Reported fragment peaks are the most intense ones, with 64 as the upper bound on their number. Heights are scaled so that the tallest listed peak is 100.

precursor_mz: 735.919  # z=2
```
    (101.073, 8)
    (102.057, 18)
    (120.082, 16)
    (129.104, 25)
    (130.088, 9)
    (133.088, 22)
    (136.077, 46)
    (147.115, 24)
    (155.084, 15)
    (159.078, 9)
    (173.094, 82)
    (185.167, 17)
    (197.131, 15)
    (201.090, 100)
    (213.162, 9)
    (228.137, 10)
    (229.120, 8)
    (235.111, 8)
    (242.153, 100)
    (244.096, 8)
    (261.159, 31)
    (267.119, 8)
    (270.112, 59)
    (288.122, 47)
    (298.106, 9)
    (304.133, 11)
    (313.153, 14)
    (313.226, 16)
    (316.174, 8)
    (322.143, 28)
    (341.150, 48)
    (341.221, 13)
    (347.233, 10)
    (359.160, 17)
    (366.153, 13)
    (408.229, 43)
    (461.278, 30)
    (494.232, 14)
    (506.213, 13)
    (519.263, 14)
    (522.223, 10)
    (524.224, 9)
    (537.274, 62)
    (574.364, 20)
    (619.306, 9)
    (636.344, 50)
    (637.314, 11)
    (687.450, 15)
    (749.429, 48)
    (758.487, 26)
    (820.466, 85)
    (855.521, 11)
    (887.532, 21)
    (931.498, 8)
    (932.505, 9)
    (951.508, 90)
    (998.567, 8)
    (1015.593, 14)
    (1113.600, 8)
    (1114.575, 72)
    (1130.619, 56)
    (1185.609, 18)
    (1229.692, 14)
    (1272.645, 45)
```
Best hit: GALVDQEALINSLK (confident)
Modified residues: none; Calculated monoisotopic mass: 1469.8090 Da; Matched intensity: 25%; Cleavages seen: 10 of 13; Observed mass: 1469.823 Da; Order not shown by the fragments: G1-L3, S12-L13
Peaks accounted for: a2 (101.07) | Imm-E (102.06) | y1-18 (129.10) | y1-17 (130.09) | y1 (147.12) | b3 (242.15) | a4 (313.23) | b4 (341.22) | y3 (347.23) | y4 (461.28) | y5 (574.36) | y6 (687.45) | y7 (758.49) | y8 (887.53) | y9-17 (998.57) | y9 (1015.59) | y10-17 (1113.60) | y10 (1130.62) | y11 (1229.69)

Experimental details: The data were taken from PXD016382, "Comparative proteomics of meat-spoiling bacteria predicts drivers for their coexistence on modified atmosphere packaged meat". Sample conditions: material: bacterial cells; medium: meat simulation medium; time: exponential growth phase. Peptides were generated by digestion with trypsin. The instrument in this experiment was Q Exactive HF-X; ions were fragmented by HCD.